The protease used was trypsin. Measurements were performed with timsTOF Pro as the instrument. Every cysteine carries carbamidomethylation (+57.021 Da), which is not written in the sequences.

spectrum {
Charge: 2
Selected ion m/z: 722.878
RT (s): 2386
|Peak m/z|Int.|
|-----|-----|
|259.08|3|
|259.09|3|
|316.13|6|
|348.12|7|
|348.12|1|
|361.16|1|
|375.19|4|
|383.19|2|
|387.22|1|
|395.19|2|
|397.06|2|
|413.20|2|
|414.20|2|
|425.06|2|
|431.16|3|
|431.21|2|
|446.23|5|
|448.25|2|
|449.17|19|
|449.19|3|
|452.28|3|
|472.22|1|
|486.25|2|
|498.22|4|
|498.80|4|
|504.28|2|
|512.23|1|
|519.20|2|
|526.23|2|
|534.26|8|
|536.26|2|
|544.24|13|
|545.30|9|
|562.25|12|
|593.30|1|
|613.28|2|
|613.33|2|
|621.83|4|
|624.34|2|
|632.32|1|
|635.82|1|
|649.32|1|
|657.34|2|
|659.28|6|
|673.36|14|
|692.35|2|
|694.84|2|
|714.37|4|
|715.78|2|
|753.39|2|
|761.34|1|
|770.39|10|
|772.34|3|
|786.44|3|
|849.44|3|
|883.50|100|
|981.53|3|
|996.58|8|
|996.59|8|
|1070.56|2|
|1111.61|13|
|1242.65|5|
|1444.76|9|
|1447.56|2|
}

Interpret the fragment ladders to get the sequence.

Precursor neutral mass is 1443.741 Da (m/z 722.878, charge state 2+).

y series (read from the C-terminus; start 19.018, water plus a proton):
y? 375.19: +356.17 = a gap (residues unknown)
y? 446.23: +71.04 = A
y? 545.30: +99.07 = V
y? 673.36: +128.06 = Q
y? 786.44: +113.08 = L/I
y? 883.50: +97.06 = P
y? 996.58: +113.08 = L/I
y? 1111.61: +115.03 = D
y? 1242.65: +131.04 = M
MH+ minus the last y ion: 202.10 = a mass that would fit T + T

Starting from a proton (1.007), the b series reads from the N-terminus:
b? 449.17: +448.16 = a gap (residues unknown)
b? 562.25: +113.08 = L/I
b? 1070.56: +508.31 = a gap (residues unknown)
Final b -> MH+ less water: 356.18 = a gap (residues unknown)

Sequence with mass gaps: <gap 202.10>MDLPLQVA<gap 356.17>. L is written for L/I.

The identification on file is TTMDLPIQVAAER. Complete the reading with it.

202.10 = TT (calculated 202.095)
356.17 = AER (calculated 356.181)
Calculated mass 1443.739 Da; observed 1443.741 Da.

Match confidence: very high
Fragment ions:
348.12	internal TMD
375.19	y3+
431.16	b4-H2O+
446.23	y4+
449.17	b4+
452.28	internal LPIQ
498.80	y9++
534.26	a5+
544.24	b5-H2O+
545.30	y5+
562.25	b5+
621.83	y11++
673.36	y6+
714.37	parent-NH3++
786.44	y7+
883.50	y8+
996.58	y9+
1070.56	b10+
1111.61	y10+
1242.65	y11+